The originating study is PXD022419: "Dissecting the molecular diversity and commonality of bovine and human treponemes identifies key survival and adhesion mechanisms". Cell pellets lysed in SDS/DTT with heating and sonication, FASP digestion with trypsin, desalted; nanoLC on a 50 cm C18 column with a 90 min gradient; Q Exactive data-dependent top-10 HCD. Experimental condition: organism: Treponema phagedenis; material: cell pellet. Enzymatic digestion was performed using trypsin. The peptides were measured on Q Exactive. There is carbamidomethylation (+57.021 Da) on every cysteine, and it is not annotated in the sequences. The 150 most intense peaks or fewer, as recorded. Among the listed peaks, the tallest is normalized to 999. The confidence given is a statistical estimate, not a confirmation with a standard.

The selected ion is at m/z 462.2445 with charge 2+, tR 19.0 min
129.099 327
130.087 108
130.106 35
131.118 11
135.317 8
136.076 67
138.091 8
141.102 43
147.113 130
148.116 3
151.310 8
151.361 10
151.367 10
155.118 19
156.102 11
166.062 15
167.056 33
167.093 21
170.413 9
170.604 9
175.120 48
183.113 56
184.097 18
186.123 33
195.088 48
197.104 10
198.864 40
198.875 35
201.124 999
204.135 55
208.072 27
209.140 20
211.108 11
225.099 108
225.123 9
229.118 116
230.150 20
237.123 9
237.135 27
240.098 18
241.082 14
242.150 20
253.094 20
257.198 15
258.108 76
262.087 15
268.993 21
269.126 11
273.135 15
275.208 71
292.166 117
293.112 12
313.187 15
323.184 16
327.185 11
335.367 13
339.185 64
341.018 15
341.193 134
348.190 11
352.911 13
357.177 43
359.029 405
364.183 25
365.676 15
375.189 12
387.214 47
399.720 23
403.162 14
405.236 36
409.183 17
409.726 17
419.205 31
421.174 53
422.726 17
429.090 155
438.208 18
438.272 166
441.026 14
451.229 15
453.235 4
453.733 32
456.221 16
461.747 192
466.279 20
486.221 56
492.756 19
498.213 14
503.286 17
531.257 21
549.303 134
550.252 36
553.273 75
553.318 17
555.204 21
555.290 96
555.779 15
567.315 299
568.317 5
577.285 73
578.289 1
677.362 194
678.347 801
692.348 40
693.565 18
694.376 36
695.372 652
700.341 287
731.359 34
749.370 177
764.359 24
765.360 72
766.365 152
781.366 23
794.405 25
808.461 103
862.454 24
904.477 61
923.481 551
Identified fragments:
m/z 147.113: y1
m/z 275.208: y2
m/z 438.272: y3
m/z 567.315: y4
m/z 695.372: y5
m/z 348.190: y5 2+
m/z 808.461: y6
m/z 229.118: b2
m/z 357.177: b3
m/z 486.221: b4
m/z 130.087: y1-NH3
m/z 257.198: y2-H2O
m/z 549.303: y4-H2O
m/z 677.362: y5-H2O
m/z 678.347: y5-NH3
m/z 339.185: y5-H2O 2+
m/z 211.108: b2-H2O
m/z 201.124: a2
m/z 453.733: prec-NH3 2+
m/z 923.481: prec
m/z 240.098: internal QE-H2O
m/z 242.150: internal LQ
m/z 258.108: internal QE
m/z 292.166: internal YK
m/z 293.112: internal EY
m/z 403.162: internal QEY-H2O
m/z 421.174: internal QEY
m/z 136.076: immonium Y
m/z 148.116: y1 13C
m/z 568.317: y4 13C
Candidate sequences:
#1 DLQEYKK: 99%
Mods: none; Calculated mass: 922.4760 Da; Cleavages seen: 6 of 6; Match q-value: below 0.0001; Precursor neutral mass: 922.474 Da; Residues whose order the peaks leave open: none
Probable co-eluting peptide: TKVHM[Oxidation]NVGTIGHVDHGK/4 at m/z 462.24, with y2 204.135, b2 230.150, y3 341.193, y4 456.221, b4 466.279, y5 555.290, y6 692.348, y7 749.370, y8 862.454